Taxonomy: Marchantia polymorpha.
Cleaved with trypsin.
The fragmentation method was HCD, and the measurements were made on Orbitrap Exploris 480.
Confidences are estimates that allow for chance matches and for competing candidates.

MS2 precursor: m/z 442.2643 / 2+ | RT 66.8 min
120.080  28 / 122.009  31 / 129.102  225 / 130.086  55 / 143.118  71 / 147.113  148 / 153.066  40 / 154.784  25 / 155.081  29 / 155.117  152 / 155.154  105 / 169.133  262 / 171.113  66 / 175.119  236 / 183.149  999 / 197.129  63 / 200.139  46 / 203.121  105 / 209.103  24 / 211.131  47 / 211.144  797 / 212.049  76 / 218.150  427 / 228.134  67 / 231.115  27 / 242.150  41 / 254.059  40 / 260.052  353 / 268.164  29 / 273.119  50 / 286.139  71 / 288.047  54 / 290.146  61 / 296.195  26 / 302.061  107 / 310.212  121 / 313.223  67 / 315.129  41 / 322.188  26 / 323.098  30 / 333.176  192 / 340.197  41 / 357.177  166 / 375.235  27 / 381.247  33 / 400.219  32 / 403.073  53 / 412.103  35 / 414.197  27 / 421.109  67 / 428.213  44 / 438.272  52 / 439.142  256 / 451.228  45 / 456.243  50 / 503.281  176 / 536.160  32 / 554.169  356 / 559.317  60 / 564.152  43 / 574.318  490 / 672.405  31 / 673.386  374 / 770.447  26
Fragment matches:
- y1, 147.113
- y2, 218.150
- y3, 333.176
- y5, 503.281
- y6, 574.318
- y7, 673.386
- b2, 211.144
- b3, 310.212
- b4, 381.247
- b5, 438.272
- y1-H2O, 129.102
- y1-NH3, 130.086
- y2-H2O, 200.139
- a2, 183.149
- AV-CO internal, 143.118
- AV internal, 171.113
- VAG internal, 228.134
- AVA internal, 242.150
- GID internal, 286.139
- AGID internal, 357.177
Candidate: [Delta:H(2)C(2)]-LAVAGIDAK
Assignment confidence: fairly confident
Modifications: an acetaldehyde adduct on the N-terminus
Theoretical neutral mass: 882.5175 Da
Error: -3.9 ppm
Bond coverage: 7 of 8
Protein match: Uncharacterized protein (AXG93_1823s1020, A0A176VWK6)
Organism: Marchantia polymorpha
Residues the ladder does not order: L1-A2